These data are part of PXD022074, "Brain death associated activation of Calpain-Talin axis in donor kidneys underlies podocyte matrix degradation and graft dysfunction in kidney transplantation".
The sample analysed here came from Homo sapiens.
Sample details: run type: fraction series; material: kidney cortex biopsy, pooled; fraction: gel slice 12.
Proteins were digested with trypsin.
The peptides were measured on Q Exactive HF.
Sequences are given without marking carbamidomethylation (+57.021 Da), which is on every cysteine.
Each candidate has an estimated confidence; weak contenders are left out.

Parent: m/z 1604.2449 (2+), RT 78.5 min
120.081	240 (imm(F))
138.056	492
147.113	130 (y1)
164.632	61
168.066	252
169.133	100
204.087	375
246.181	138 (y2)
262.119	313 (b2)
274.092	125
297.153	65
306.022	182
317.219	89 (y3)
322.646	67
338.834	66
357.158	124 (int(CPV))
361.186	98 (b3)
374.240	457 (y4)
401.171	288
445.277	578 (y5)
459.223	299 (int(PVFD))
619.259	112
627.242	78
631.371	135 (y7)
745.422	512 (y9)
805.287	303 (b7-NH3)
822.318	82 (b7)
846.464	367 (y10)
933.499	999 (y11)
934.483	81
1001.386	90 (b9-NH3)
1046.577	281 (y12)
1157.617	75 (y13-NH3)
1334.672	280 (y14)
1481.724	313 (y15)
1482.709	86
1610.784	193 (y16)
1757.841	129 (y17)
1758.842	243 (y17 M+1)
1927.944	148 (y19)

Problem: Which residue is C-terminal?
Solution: Lysine [K].

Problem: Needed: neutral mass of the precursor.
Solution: The value is 3206.475 Da, the product of (m/z − 1.00728) and 2.

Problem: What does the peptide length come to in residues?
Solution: The peptide has 30 residues.

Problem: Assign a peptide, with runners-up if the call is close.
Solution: {"FNVGEDCPVFDGLFEFCQLSTGGSVAGAVK": "99%"}

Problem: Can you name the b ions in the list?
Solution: b2, b3 and b7.